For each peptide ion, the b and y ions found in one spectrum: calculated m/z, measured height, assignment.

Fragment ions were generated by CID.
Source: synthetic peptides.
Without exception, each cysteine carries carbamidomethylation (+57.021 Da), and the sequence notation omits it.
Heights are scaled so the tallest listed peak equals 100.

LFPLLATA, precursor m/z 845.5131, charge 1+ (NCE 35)
358.2125 2 b3
471.2966 8 b4
584.3807 37 b5
585.3607 91 y6
655.4178 100 b6
732.4291 1 y7
756.4655 74 b7

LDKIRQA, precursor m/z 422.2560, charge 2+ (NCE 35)
218.1135 3 y2
229.1183 8 b2
244.1530 4 y4 2+
308.2005 100 y5 2+
357.2133 12 b3
365.7140 35 y6 2+
374.2146 34 y3
377.7321 39 b6 2+
470.2973 11 b4
487.2987 57 y4
615.3937 24 y5
626.3984 7 b5
730.4206 8 y6
754.4570 2 b6

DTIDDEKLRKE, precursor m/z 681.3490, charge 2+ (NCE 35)
330.1660 5 b3
401.7427 5 y6 2+
432.2565 14 y3
445.1929 10 b4
459.2562 24 y7 2+
516.7697 14 y8 2+
543.7749 10 b9 2+
545.3406 18 y4
560.2198 6 b5
573.3117 25 y9 2+
607.8224 100 b10 2+
623.8355 72 y10 2+
673.4355 27 y5
689.2625 2 b6
802.4781 42 y6
917.5051 28 y7
930.4415 1 b8
1032.5320 17 y8
1086.5426 13 b9
1145.6161 2 y9
1246.6637 2 y10

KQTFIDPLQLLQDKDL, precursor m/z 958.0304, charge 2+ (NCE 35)
358.2085 2 b3
375.2238 6 y3
472.2660 2 b8 2+
486.7717 2 y8 2+
490.2508 7 y4
505.2769 2 b4
618.3610 14 b5
705.8956 2 y12 2+
713.4086 4 b12 2+
731.3934 11 y6
733.3879 80 b6
770.9221 2 b13 2+
779.4298 1 y13 2+
830.4407 2 b7
834.9696 4 b14 2+
844.4775 12 y7
892.4831 55 b15 2+
893.9829 16 y15 2+
943.5247 6 b8
972.5360 3 y8
1071.5834 9 b9
1182.6729 100 y10
1184.6674 28 b10
1297.7515 35 b11
1410.7838 6 y12
1425.8101 7 b12
1540.8369 10 b13
1557.8523 4 y13
1658.9000 7 y14

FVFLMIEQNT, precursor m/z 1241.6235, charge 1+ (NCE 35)
394.2125 2 b3
491.2096 5 y4
507.2966 5 b4
604.2937 9 y5
638.3371 27 b5
735.3342 5 y6
751.4211 63 b6
848.4182 9 y7
880.4637 63 b7
995.4866 12 y8
1008.5223 79 b8
1094.5551 8 y9
1122.5652 100 b9

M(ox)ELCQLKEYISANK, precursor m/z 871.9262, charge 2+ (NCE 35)
261.1557 8 y2
277.0853 5 b2
332.1928 8 y3
390.1693 20 b3
419.2249 45 y4
532.3090 22 y5
533.3006 5 y9 2+
550.2000 8 b4
597.3299 4 y10 2+
662.8174 4 b10 2+
677.3452 18 y11 2+
678.2585 9 b5
695.3723 34 y6
706.3334 3 b11 2+
733.8872 100 y12 2+
741.8520 2 b12 2+
791.3427 23 b6
798.4085 7 y13 2+
798.8735 8 b13 2+
824.4149 40 y7
919.4376 6 b7
952.5098 42 y8
1048.4802 26 b8
1065.5939 29 y9
1193.6525 17 y10
1211.5435 20 b9
1324.6276 41 b10
1353.6831 31 y11
1411.6595 8 b11
1466.7672 8 y12
1482.6967 13 b12
1596.7396 11 b13

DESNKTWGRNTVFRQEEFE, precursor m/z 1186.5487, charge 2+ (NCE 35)
675.2944 1 b6
837.3737 3 y6
846.4161 4 b14 2+
849.4052 2 y13 2+
899.9290 3 y14 2+
910.4454 1 b15 2+
963.9765 4 y15 2+
974.9667 8 b16 2+
984.4421 4 y7
1020.9979 2 y16 2+
1039.4879 18 b17 2+
1064.5139 27 y17 2+
1074.4963 2 b9
1083.5105 2 y8
1113.0221 13 b18 2+
1129.0353 100 y18 2+
1298.6012 4 y10
1388.6553 1 b12
1535.7238 2 b13